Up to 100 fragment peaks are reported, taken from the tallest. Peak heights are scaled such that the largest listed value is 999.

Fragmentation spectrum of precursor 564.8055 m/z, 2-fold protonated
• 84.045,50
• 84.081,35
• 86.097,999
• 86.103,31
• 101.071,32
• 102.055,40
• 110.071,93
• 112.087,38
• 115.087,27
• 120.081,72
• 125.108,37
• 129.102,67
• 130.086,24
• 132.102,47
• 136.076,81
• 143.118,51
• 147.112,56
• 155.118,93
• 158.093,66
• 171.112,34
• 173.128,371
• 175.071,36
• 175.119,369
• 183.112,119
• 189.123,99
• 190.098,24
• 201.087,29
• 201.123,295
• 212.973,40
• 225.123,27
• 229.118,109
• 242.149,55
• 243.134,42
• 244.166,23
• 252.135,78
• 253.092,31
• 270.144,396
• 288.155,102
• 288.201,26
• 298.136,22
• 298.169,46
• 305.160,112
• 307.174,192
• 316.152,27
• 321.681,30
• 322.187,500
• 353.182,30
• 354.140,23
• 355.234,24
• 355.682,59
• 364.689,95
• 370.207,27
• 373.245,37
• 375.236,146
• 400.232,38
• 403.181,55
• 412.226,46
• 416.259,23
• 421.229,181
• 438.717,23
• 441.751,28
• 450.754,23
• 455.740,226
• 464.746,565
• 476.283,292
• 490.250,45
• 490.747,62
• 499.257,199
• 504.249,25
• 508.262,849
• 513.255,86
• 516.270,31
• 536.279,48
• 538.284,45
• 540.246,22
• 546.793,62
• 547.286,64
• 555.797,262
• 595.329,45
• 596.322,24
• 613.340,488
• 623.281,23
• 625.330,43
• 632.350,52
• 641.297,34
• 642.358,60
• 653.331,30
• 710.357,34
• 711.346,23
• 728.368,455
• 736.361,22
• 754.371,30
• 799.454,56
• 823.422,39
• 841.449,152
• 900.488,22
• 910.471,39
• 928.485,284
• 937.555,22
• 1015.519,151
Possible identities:
1. LSSLDHTSIR, probability 99%
Modifications: none
Formula: C47H81N15O17
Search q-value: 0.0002
From protein: Cytochrome c1, heme protein, mitochondrial (CYC1, P00125)
Location: 102-111
Protein's organism: Bos taurus
Precursor neutral mass: 1127.596 Da
Order taken from the database: none
Peak annotations:
  86.10 immonium L/I
  110.07 immonium H
  112.09 immonium R-NH3
  158.09 y1-NH3
  173.13 a2
  175.07 internal SS
  175.12 y1
  183.11 b2-H2O
  201.12 b2
  229.12 internal LD
  253.09 internal DH
  270.14 b3-H2O
  288.16 b3
  288.20 y2
  298.17 y5-H2O 2+
  307.17 y5 2+
  316.15 internal SLD
  354.14 internal DHT
  355.68 y6-H2O 2+
  364.69 y6 2+
  375.24 y3
  403.18 internal SSLD
  412.23 y7-H2O 2+
  421.23 y7 2+
  455.74 y8-H2O 2+
  464.75 y8 2+
  476.28 y4
  499.26 y9-H2O 2+
  508.26 y9 2+
  516.27 b5
  555.80 precursor-H2O 2+
  595.33 y5-H2O
  613.34 y5
  625.33 a6
  653.33 b6
  710.36 y6-H2O
  711.35 y6-NH3
  728.37 y6
  736.36 b7-H2O
  754.37 b7
  841.45 y7
  910.47 y8-H2O
  928.49 y8
  1015.52 y9

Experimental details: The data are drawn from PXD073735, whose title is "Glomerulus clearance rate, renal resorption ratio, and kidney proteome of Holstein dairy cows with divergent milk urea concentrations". Taxonomy: Bos taurus. Conditions of this sample: strain: German Holstein; material: kidney cortex and medulla; medium: total mixed ration, 15% crude protein. Peptides were produced with trypsin as the protease. Mass spectrometer used: Q Exactive HF.